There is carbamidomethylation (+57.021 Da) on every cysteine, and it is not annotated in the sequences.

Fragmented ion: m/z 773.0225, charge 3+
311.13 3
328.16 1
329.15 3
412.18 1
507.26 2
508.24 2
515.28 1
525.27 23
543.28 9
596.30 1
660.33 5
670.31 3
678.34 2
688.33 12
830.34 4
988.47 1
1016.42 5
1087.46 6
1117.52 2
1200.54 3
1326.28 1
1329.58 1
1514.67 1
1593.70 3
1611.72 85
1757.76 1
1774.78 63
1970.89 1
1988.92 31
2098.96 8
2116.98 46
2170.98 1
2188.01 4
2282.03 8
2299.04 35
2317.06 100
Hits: {"EAQK[+86.0368]YPNAELAWCQEEHK": "fairly high, 90%"}
Modifications: hydroxyisobutyrylation on K4
Elemental formula: C101H149N27O34S
Precursor mass error: -1.0 ppm
Intensity explained: 88%
Cleavages seen: 12 of 17
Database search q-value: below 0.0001
Protein match: 2-oxoglutarate dehydrogenase complex component E1 (Ogdh, Q60597)
Location: 944-961
Taxon: Mus musculus
Residues the ladder does not order: N7-A8, Q14-K18
Marked peaks: 2317.06 -> prec+, 1611.72 -> y13+, 1774.78 -> y14+, 2116.98 -> y16+, 1988.92 -> y15+, 525.27 -> b4-H2O+, 688.33 -> b5-H2O+, 543.28 -> b4+, 2098.96 -> y16-H2O+, 1087.46 -> y8+, 1016.42 -> y7+, 830.34 -> y6+, 2188.01 -> y17+, 1200.54 -> y9+, 311.13 -> b3-H2O+, 670.31 -> y5+, 1593.70 -> y13-H2O+, 329.15 -> b3+, 1117.52 -> b9+, 1514.67 -> y12+, 515.28 -> a4+, 596.30 -> PNAELA internal, 988.47 -> b8+, 412.18 -> PNAE internal, 1329.58 -> y10+, 1970.89 -> y15-H2O+

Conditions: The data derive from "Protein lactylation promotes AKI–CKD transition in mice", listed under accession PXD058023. Derived from Mus musculus. Experimental condition: material: kidney. Protease: trypsin. Acquisition instrument: timsTOF Pro. Charge deconvolution was applied to those fragments whose charge was readable.